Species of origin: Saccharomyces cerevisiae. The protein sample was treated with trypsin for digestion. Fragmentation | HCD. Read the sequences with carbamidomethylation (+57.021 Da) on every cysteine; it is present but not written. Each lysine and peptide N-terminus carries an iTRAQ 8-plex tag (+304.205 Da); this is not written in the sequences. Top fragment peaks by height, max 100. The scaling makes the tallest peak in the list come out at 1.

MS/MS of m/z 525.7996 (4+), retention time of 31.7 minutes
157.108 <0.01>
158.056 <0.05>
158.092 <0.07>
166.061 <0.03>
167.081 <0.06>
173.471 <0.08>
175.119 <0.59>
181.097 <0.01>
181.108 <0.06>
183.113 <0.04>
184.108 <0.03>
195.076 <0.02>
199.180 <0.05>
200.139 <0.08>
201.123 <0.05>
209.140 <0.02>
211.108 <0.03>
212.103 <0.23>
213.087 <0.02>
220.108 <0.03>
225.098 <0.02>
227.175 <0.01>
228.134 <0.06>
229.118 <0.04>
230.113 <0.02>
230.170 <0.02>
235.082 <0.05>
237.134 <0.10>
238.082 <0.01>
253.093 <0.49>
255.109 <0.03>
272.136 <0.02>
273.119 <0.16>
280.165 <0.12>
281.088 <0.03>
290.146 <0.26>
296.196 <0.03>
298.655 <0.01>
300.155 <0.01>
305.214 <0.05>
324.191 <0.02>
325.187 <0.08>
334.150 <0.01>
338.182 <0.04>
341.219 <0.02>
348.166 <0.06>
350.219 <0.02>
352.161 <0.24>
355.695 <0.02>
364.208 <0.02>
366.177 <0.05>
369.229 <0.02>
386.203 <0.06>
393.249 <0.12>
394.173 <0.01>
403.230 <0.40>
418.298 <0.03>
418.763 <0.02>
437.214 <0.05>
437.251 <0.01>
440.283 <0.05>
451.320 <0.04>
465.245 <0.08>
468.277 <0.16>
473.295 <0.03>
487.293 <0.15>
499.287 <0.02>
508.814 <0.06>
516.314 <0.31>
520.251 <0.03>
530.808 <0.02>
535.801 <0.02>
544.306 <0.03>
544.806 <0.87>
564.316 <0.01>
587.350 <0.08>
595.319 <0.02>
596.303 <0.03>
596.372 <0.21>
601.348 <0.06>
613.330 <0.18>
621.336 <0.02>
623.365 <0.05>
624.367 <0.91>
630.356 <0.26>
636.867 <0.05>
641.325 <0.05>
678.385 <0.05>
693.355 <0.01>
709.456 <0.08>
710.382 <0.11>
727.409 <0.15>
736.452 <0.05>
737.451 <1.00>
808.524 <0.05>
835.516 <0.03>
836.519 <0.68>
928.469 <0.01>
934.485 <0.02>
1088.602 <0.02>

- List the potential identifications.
  YGVIVHDIATPNLIDR (99%)

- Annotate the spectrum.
  157.108,y1-H2O+
158.092,y1-NH3+
175.119,y1+
184.108,int. PN-CO
199.180,int. LI-CO
200.139,int. NL-CO
201.123,int. DI-CO
209.140,int. VH-CO
212.103,int. PN
225.098,int. HD-CO
227.175,int. LI
228.134,int. NL
229.118,int. DI
237.134,int. VH
253.093,int. HD
272.136,y2-H2O+
273.119,y2-NH3+
290.146,y2+
300.155,int. DIA
305.214,intact tag
325.187,int. PNL
341.219,int. NLI
350.219,int. IVH
352.161,int. VHD
355.695,y6-NH3++
364.208,y6++
366.177,int. HDI
386.203,y3-NH3+
403.230,y3+
437.214,int. HDIA
440.283,a1+
465.245,int. IVHD
468.277,b1+
487.293,b6++
499.287,y4-NH3+
516.314,y4+
535.801,b7-H2O++
544.806,b7++
596.372,a3+
601.348,b8++
613.330,y5-NH3+
624.367,b3+
630.356,y5+
636.867,b9++
678.385,b10-H2O++
709.456,a4+
710.382,y6-NH3+
727.409,y6+
737.451,b4+
808.524,a5+
836.519,b5+
1088.602,b7+

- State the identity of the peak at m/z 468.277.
  m/z 468.277 = b1+; the first residue (Y), charge 1+.

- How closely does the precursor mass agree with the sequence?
  +0.5 ppm, based on a calculated m/z of 525.7993.